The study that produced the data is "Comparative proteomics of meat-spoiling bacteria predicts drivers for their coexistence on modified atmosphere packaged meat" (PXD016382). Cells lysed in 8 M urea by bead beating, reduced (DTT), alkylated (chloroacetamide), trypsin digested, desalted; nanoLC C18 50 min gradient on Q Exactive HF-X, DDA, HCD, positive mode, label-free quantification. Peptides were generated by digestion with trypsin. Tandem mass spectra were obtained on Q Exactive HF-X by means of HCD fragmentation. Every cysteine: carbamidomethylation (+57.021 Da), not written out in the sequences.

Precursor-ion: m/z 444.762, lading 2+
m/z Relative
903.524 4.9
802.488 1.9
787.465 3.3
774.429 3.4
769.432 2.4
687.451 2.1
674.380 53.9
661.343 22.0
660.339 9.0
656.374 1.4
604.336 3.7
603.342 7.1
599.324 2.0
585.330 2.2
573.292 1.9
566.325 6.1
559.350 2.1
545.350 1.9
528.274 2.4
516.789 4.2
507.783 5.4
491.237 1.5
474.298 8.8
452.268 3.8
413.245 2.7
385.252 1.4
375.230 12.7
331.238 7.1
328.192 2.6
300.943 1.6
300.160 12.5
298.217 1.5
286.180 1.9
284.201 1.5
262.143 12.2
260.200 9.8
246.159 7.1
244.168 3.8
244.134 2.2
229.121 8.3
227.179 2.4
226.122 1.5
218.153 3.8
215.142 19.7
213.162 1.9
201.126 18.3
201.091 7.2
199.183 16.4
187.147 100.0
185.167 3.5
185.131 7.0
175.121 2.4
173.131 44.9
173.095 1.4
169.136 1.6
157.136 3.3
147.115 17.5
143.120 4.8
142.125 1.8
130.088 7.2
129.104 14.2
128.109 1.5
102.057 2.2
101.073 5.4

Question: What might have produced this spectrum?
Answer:
1. TLAEVLDK - confident

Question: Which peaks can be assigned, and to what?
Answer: 102.057: Imm-E; 129.104: y1-H2O; 130.088: y1-NH3; 147.115: y1; 157.136: internal LA-CO; 173.095: internal AE-CO; 185.131: internal LA; 185.167: internal VL-CO; 187.147: a2; 201.091: internal AE; 213.162: internal VL; 215.142: b2; 229.121: internal EV; 244.134: y2-H2O; 262.143: y2; 286.180: b3; 300.160: internal AEV; 328.192: internal VLD; 375.230: y3; 413.245: internal LAEV; 474.298: y4; 585.330: y5-H2O; 603.342: y5; 656.374: y6-H2O; 674.380: y6; 787.465: y7
Likely co-fragmented peptide: SLVETDKIDLAK/3 at m/z 444.59, with 201.126: b2; 218.153: y2; 331.238: y3; 559.350: y5; 687.451: y6; 903.524: y8